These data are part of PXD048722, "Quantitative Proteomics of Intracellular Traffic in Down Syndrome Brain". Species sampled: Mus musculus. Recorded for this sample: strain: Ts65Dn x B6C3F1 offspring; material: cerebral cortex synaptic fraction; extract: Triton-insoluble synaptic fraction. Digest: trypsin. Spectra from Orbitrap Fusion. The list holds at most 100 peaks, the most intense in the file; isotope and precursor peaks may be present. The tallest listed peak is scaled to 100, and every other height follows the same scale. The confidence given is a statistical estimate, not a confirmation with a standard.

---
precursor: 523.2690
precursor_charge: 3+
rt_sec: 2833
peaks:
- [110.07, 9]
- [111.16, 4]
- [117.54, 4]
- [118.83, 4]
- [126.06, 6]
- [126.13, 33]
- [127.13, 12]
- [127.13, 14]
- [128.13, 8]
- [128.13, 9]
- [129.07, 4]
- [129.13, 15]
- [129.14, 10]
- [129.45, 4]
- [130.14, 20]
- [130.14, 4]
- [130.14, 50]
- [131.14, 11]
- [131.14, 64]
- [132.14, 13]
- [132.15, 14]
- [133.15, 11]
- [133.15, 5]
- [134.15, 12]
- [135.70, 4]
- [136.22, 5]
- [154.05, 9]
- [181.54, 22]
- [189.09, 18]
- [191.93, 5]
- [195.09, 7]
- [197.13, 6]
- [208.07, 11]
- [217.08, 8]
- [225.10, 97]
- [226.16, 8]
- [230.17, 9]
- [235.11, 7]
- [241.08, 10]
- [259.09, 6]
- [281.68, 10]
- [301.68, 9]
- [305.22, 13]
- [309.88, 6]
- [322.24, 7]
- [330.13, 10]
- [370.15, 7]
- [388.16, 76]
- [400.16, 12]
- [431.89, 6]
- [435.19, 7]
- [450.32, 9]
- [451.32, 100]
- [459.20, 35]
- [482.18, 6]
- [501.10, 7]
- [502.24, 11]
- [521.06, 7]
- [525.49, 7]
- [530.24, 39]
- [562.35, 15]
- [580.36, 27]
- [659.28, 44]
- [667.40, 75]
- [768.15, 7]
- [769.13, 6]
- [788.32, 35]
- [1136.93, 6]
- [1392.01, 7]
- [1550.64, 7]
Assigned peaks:
ion	m/z
y1	451.32
y1^2	226.16
y2	580.36
y3	667.40
b2	225.10
b3	388.16
b4	459.20
b5	530.24
b6	659.28
b7	788.32
y2-H2O	562.35
y2-H2O^2	281.68
b3-H2O	370.15
a5	502.24
int(SE-CO)	189.09
int(SE)	217.08
int(YA)	235.11
int(EE-H2O)	241.08
int(EE)	259.09
int(AEE)	330.13
int(YAAE)	435.19
H immonium	110.07
whole tag	305.22
tag reporter	126.13
tag reporter	127.13
tag reporter	127.13
tag reporter	128.13
tag reporter	128.13
tag reporter	129.13
tag reporter	129.14
tag reporter	130.14
tag reporter	130.14
tag reporter	130.14
tag reporter	131.14
tag reporter	131.14
tag reporter	132.14
tag reporter	132.15
tag reporter	133.15
tag reporter	133.15
tag reporter	134.15
ID: SHYAAEEISEK[+304.2071]
Chance of being right: 99%
Formula: C62[13C]7H107N15[15N]2O24
Theoretical neutral mass: 1566.7850 Da
Precursor mass error: +0.1 ppm
Backbone bonds with an ion: 9 of 10
Protein match: Spectrin beta chain (Sptbn2, Q68FG2)
Location: 1977-1987
Taxon: Mus musculus
Precursor neutral mass: 1566.785 Da
Residues whose order the peaks leave open: S1-H2